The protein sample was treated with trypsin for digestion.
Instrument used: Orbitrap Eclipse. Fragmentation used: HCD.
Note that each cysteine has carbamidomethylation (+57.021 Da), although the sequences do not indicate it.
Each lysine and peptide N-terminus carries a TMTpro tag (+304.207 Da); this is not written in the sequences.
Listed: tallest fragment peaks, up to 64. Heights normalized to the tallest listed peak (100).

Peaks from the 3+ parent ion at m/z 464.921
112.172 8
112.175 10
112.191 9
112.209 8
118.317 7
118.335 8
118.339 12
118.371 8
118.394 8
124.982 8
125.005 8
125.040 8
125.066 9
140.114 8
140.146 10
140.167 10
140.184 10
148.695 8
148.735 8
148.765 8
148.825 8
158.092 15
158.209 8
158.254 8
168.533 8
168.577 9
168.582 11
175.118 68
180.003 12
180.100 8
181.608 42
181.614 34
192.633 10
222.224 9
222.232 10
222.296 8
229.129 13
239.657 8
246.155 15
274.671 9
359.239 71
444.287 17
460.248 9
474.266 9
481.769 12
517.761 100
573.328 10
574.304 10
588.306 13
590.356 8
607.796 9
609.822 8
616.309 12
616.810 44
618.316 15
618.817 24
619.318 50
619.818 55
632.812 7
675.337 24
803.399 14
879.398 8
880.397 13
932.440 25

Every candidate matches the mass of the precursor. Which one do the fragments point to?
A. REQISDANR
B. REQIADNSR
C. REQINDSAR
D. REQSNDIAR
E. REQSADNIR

The answer is D, REQSNDIAR. Per candidate, the matched b and y ions number 6 for A, 6 for B, 8 for C, 13 for D and 7 for E.

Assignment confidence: very high, 99%
What each peak is: 158.09 y1-NH3+; 175.12 y1+; 229.13 y2-NH3+; 246.16 y2+; 359.24 y3+; 460.25 b5++; 474.27 y4+; 517.76 b6++; 573.33 b2-NH3+; 574.30 b7++; 588.31 y5+; 590.36 b2+; 609.82 b8++; 675.34 y6+; 803.40 y7+; 932.44 y8+